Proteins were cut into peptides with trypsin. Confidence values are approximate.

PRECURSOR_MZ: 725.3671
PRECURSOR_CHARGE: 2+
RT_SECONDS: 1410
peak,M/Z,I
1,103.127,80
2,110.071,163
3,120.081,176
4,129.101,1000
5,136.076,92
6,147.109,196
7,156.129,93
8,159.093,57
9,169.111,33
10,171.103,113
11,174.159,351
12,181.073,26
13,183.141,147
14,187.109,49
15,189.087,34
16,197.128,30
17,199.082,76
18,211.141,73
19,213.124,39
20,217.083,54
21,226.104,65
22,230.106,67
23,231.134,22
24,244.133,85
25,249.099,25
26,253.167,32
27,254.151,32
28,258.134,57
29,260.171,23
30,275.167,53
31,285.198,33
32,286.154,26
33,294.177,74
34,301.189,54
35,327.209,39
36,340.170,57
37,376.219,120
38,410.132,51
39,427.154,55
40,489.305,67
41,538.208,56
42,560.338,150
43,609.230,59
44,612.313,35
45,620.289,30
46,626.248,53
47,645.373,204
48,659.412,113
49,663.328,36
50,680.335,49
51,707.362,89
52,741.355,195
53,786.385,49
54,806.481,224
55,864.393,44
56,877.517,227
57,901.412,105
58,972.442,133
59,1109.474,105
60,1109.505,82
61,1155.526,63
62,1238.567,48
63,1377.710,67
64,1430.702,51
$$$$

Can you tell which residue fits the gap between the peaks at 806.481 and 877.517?
Gap: 71.036 | Match: alanine (A) | Residue mass: 71.037

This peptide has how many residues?
Residues: 13.

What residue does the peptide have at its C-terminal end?
Lysine [K].

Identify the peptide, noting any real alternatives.
ESNNQAFVALTQK
Est. probability: 0.99

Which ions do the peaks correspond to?
Imm-F = 120.081, y1-H2O = 129.101, a2 = 189.087, b2 = 217.083, y3 = 376.219, b4-H2O = 427.154, y4 = 489.305, y5 = 560.338, b6-H2O = 626.248, y6 = 659.412, y7 = 806.481, y8 = 877.517

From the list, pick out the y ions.
y3, y4, y5, y6, y7 and y8.

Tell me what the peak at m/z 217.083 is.
m/z 217.083 is due to b2, that is, the first 2 residues (ES), charge 1+.

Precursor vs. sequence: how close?
Error -4.3 ppm vs. calculated m/z 725.3703.